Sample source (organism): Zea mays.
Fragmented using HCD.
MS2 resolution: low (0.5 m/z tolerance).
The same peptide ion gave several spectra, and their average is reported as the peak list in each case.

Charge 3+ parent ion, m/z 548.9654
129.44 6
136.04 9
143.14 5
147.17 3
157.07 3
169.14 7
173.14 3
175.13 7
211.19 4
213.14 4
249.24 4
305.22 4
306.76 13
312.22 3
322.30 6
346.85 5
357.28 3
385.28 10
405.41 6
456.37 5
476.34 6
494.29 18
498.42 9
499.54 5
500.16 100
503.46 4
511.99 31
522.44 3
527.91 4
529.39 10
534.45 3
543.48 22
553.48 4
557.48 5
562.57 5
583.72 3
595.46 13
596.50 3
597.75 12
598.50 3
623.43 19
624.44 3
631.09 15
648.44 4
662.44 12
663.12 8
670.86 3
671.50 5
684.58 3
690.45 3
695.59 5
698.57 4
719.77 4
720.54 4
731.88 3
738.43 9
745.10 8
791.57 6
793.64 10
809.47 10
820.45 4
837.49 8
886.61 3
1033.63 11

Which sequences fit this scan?
RVEARPVVDTAERF
Confidence in the match: secure, 99%

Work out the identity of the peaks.
- 305.22: y2-NH3
- 306.76: b5 2+
- 312.22: y5 2+
- 322.30: y2
- 357.28: a3
- 385.28: b3
- 456.37: b4
- 494.29: b13 3+
- 511.99: b9 2+
- 522.44: y4
- 562.57: b10 2+
- 595.46: y10 2+ or b5-NH3
- 597.75: b11 2+
- 623.43: y5
- 624.44: y5 iso1
- 631.09: y11 2+
- 662.44: b12 2+
- 695.59: y12 2+
- 738.43: y6
- 745.10: y13 2+
- 791.57: b7-NH3
- 820.45: y7-NH3
- 837.49: y7
- 1033.63: y9

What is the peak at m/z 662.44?
At m/z 662.44 the ion is b12 2+, which denotes the first 12 residues (RVEARPVVDTAE), charge 2+.